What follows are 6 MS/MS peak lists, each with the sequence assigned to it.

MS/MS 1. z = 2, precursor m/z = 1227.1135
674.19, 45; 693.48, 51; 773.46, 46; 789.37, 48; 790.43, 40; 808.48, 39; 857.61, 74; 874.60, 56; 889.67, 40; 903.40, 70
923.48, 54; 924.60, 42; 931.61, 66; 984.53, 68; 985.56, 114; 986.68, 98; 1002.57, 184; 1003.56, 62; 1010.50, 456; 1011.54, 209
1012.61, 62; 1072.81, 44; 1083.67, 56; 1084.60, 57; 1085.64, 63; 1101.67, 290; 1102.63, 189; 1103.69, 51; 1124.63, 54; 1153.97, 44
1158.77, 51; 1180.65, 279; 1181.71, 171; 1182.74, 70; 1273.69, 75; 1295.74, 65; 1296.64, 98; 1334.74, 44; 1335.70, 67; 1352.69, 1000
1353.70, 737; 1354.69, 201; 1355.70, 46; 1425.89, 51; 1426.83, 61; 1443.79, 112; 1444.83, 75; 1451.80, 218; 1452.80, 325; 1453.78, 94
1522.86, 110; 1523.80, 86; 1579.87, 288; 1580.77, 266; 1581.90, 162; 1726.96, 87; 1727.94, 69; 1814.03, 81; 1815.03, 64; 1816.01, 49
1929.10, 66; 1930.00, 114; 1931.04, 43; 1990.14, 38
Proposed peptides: {"VLVNVDSFGAVGDGISDDTQAFVK": "almost certain"}
Share of listed intensity explained: 76%
Annotation: y6 693.48 | y7 808.48 | b8-NH3 857.61 | b8 874.60 | y8 923.48 | b9 931.61 | b10-H2O 984.53 | b10-NH3 985.56 | b10 1002.57 | b10 iso1 1003.56 | y9 1010.50 | y9 iso1 1011.54 | b11-H2O 1083.67 | b11-NH3 1084.60 | b11 1101.67 | b11 iso1 1102.63 | b12 1158.77 | y11 1180.65 | y11 iso1 1181.71 | b13 1273.69 | y12 1295.74 | y13-H2O 1334.74 | y13-NH3 1335.70 | y13 1352.69 | y13 iso1 1353.70 | b15-H2O 1425.89 | b15-NH3 1426.83 | b15 1443.79 | b15 iso1 1444.83 | y14 1451.80 | y15 1522.86 | y15 iso1 1523.80 | y16 1579.87 | y16 iso1 1580.77 | y17 1726.96 | y17 iso1 1727.94 | y18 1814.03 | y18 iso1 1815.03 | y19 1929.10 | b20 1990.14

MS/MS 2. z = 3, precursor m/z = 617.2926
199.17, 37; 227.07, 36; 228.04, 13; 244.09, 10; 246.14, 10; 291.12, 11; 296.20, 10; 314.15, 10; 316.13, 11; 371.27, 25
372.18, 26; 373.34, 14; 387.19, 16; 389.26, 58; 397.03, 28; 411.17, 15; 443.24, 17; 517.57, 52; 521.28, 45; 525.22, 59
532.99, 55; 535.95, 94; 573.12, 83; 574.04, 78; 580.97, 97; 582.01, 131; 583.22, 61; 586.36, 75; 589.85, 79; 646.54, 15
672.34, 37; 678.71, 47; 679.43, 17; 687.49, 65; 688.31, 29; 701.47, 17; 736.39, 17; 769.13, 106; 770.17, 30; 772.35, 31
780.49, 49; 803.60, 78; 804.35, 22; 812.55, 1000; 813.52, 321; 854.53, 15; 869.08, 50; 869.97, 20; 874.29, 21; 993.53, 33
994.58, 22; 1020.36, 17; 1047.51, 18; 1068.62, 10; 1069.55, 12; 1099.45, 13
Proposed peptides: {"LLSYQSDEELM[Oxidation]PHSGK": "highly likely"}
Share of listed intensity explained: 51%
Annotation: a2 199.17 | b2 227.07 | y5 525.22 | y14-H2O 3+ 535.95 | b10-H2O 2+ 580.97 | b10 2+ 589.85 | y6 672.34 | y12 2+ 687.49 | y13 2+ 769.13 | b13 2+ 780.49 | y14 2+ 812.55 | y15 2+ 869.08

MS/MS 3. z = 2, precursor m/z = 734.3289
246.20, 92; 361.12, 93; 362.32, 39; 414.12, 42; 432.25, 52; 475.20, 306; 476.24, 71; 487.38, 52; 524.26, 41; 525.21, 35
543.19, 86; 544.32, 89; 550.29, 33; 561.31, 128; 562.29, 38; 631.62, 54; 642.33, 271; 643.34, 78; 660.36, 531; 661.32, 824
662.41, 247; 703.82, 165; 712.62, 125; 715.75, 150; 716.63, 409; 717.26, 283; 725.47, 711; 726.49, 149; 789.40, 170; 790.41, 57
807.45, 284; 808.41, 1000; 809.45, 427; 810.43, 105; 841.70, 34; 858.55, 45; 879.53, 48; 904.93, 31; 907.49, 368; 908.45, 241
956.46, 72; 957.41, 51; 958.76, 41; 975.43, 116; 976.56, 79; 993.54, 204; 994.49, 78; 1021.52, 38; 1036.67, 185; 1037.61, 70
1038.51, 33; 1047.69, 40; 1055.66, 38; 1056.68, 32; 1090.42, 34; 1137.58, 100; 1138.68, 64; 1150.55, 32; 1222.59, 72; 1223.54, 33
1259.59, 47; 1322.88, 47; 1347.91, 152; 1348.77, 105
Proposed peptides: {"AGSDTEVFWNDAR": "almost certain"}
Share of listed intensity explained: 72%
Annotation: y2 246.20 | y3 361.12 | b5-H2O 414.12 | b5 432.25 | y4 475.20 | y4 iso1 476.24 | b6-H2O 543.19 | b6 561.31 | b6 iso1 562.29 | b7-H2O 642.33 | b7 660.36 | y5 661.32 | y5 iso1 662.41 | precursor-H2O 2+ 725.47 | b8-H2O 789.40 | b8 807.45 | y6 808.41 | y6 iso1 809.45 | y7 907.49 | y7 iso1 908.45 | b9-H2O 975.43 | b9-H2O iso1 976.56 | b9 993.54 | b9 iso1 994.49 | y8 1036.67 | y8 iso1 1037.61 | b10-NH3 1090.42 | y9 1137.58 | y9 iso1 1138.68 | b11 1222.59 | b11 iso1 1223.54

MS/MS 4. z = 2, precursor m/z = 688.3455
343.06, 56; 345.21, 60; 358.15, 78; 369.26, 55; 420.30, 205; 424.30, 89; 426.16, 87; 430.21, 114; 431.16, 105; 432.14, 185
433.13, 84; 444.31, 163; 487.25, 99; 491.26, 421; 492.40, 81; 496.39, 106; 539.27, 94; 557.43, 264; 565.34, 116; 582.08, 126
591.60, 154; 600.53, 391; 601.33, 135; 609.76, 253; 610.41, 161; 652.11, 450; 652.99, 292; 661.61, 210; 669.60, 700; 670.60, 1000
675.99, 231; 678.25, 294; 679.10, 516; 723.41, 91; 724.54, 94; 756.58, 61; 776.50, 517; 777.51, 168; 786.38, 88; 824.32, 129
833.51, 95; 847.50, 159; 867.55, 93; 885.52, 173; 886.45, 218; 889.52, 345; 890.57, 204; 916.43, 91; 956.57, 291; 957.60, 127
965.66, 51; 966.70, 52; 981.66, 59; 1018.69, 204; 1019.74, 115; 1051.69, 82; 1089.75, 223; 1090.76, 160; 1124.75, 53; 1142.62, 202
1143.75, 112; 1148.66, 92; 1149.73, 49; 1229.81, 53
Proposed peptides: {"SAQAEIDAVAWSK": "almost certain"}
Share of listed intensity explained: 44%
Annotation: b4 358.15 | y3 420.30 | b5 487.25 | y4 491.26 | y4 iso1 492.40 | b6 600.53 | b6 iso1 601.33 | y6 661.61 | precursor-H2O 2+ 679.10 | y7 776.50 | y7 iso1 777.51 | b8 786.38 | b9-H2O 867.55 | b9 885.52 | y8 889.52 | y8 iso1 890.57 | b10 956.57 | b10 iso1 957.60 | y9 1018.69 | y9 iso1 1019.74 | y10 1089.75 | y10 iso1 1090.76 | b11-H2O 1124.75 | b11 1142.62 | b11 iso1 1143.75 | b12 1229.81

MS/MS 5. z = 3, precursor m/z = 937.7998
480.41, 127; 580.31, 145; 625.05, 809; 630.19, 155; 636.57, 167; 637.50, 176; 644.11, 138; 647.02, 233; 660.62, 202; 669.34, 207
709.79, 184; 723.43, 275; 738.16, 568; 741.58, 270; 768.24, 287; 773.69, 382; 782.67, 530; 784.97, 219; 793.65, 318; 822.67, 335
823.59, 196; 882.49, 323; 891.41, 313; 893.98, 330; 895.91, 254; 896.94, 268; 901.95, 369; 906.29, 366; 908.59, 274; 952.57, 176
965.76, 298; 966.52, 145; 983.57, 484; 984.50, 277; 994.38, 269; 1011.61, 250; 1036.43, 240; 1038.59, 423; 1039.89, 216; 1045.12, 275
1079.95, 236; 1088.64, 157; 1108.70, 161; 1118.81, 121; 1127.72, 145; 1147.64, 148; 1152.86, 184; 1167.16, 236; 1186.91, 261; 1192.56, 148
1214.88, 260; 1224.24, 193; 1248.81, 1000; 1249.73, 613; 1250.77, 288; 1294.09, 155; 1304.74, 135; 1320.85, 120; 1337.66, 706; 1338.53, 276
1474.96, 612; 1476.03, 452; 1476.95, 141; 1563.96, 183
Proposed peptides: {"SHEFGPINTPEQPEPLSEVSGVLYGK": "almost certain"}
Share of listed intensity explained: 53%
Annotation: y4 480.41 | y12 2+ 625.05 | y6 636.57 | b12 2+ 669.34 | y7 723.43 | y14 2+ 738.16 | b14 2+ 782.67 | y8 822.67 | y8 iso1 823.59 | b8 882.49 | y18 2+ 965.76 | b9 983.57 | b9 iso1 984.50 | y10 1038.59 | b19 2+ 1045.12 | b20 2+ 1088.64 | y21-H2O 2+ 1118.81 | y21 2+ 1127.72 | b11-NH3 1192.56 | y12 1248.81 | y12 iso1 1249.73 | y24 2+ 1294.09 | b24 2+ 1304.74 | b12 1337.66 | b12 iso1 1338.53 | y14 1474.96 | y14 iso1 1476.03

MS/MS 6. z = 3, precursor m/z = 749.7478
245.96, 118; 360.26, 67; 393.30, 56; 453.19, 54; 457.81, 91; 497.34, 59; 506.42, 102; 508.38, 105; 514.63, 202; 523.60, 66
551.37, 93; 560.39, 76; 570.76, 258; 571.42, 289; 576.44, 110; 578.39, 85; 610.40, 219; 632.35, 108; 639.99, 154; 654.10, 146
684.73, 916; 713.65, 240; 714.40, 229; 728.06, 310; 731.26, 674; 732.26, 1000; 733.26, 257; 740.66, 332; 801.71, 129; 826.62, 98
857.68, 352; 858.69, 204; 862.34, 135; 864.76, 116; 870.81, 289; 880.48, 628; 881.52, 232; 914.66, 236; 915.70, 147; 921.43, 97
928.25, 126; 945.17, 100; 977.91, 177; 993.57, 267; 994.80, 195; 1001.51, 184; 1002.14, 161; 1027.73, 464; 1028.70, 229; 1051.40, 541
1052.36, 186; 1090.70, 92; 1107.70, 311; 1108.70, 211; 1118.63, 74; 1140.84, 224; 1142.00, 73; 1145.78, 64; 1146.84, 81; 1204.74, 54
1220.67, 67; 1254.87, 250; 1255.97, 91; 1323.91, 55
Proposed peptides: {"IPLYGTLVGLLNLENEDFVK": "almost certain"}
Share of listed intensity explained: 49%
Annotation: y3 393.30 | y8 2+ 497.34 | y4 508.38 | b10 2+ 514.63 | b13 2+ 684.73 | b8 857.68 | b8 iso1 858.69 | b16 2+ 870.81 | y7 880.48 | y7 iso1 881.52 | b9 914.66 | b9 iso1 915.70 | b17 2+ 928.25 | y8 993.57 | b18 2+ 1001.51 | b10 1027.73 | b10 iso1 1028.70 | b19 2+ 1051.40 | y9-NH3 1090.70 | y9 1107.70 | y9 iso1 1108.70 | b11 1140.84 | b11 iso1 1142.00 | y10 1220.67 | b12 1254.87 | b12 iso1 1255.97

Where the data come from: Origin (species): Populus tremula x Populus alba. Proteins were cut into peptides with trypsin. What were the spectra measured on? LTQ Orbitrap Velos. Fragment masses are of low resolution, good to about 0.5 m/z.